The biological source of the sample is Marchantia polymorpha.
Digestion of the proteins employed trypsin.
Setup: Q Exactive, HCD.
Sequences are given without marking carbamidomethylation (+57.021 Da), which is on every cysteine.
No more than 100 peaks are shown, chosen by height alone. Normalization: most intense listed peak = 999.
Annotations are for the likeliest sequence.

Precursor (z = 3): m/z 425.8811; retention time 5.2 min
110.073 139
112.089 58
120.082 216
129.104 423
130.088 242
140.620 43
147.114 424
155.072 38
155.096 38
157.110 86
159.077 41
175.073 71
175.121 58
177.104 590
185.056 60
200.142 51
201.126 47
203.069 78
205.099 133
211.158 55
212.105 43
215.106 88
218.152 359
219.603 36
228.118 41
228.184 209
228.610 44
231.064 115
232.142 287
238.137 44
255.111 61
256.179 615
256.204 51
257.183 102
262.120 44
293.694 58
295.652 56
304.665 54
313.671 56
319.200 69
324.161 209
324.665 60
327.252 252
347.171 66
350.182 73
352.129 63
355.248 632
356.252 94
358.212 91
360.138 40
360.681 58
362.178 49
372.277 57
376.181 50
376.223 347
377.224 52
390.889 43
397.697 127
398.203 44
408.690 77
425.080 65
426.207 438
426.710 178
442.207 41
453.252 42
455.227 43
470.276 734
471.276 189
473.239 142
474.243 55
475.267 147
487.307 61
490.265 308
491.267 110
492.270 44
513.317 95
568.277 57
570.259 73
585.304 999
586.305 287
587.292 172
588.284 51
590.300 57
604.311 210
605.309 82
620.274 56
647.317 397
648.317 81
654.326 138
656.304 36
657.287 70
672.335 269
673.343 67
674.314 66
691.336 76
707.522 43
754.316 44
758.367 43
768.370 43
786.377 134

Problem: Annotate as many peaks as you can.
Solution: 585.304 (b5); 470.276 (b4); 355.248 (b3); 256.179 (b2); 147.114 (y1); 129.104 (y1-H2O); 218.152 (y2); 376.223 (y4); 490.265 (y5); 586.305 (b5 iso1); 672.335 (b6); 327.252 (a3); 130.088 (y1-NH3); 120.082 (b2-NH3^2); 604.311 (y6); 228.184 (a2); 471.276 (b4 iso1); 473.239 (y5-NH3); 654.326 (b6-H2O); 786.377 (b7); 231.064 (int DD); 491.267 (y5 iso1); 257.183 (b2 iso1); 356.252 (b3 iso1); 358.212 (y4-H2O); 215.106 (int VD); 605.309 (y6 iso1); 203.069 (int DS); 691.336 (y7); 175.073 (int DS-CO); 319.200 (y3); 673.343 (b6 iso1); 674.314 (y7-NH3); 185.056 (int DS-H2O); 112.089 (Imm-R-NH3); 568.277 (b5-NH3); 474.243 (y5-NH3 iso1); 377.224 (y4 iso1); 200.142 (y2-H2O); 201.126 (y2-NH3); 492.270 (y5 iso2); 768.370 (b7-H2O); 453.252 (b4-NH3); 442.207 (b8-NH3^2); 159.077 (int GT)

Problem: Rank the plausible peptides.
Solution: RVVDDSNNGTAK (very strong, 99%)

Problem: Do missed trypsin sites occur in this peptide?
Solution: Total missed: 1 (after R1).